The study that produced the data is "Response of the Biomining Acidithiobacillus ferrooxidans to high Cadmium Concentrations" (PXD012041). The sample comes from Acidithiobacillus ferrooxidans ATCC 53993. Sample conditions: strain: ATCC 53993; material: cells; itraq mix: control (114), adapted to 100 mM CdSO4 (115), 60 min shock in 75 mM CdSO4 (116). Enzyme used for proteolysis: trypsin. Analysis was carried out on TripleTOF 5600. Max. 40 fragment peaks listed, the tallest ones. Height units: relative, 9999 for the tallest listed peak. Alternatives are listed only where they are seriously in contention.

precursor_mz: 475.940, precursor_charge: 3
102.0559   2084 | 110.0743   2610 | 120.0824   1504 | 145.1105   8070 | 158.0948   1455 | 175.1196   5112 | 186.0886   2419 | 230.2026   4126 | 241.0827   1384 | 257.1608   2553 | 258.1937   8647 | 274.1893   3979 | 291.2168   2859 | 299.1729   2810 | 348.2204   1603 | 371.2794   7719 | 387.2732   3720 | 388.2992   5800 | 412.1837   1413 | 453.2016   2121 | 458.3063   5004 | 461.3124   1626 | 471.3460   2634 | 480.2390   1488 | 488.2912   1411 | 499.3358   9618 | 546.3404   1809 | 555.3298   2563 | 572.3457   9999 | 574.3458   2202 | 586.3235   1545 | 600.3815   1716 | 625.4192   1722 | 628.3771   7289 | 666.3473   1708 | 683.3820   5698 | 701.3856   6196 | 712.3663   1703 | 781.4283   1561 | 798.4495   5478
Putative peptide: [iTRAQ4plex]-ILQEPENALVR (confidence 99%)
PTMs: an iTRAQ 4-plex tag on the N-terminus
Calculated monoisotopic mass: 1424.8109 Da
Cleavages seen: 10 of 10
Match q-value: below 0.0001
Protein match: ATP-dependent protease ATPase subunit HslU (hslU, B5ENS6)
Location: 340-350
Protein's organism: Acidithiobacillus ferrooxidans
Precursor neutral mass: 1424.798 Da
Interpreted peaks: 572.3457 (y5); 499.3358 (b3); 258.1937 (b1); 145.1105 (cleaved tag); 371.2794 (b2); 628.3771 (b4); 701.3856 (y6); 683.3820 (y6-H2O); 798.4495 (y7); 175.1196 (y1); 458.3063 (y4); 230.2026 (a1); 274.1893 (y2); 387.2732 (y3); 299.1729 (int(NAL)); 471.3460 (a3); 555.3298 (y5-NH3); 257.1608 (y2-NH3); 186.0886 (int(NA)); 102.0559 (immonium E); 600.3815 (a4); 781.4283 (y7-NH3); 158.0948 (y1-NH3); 412.1837 (int(PENA))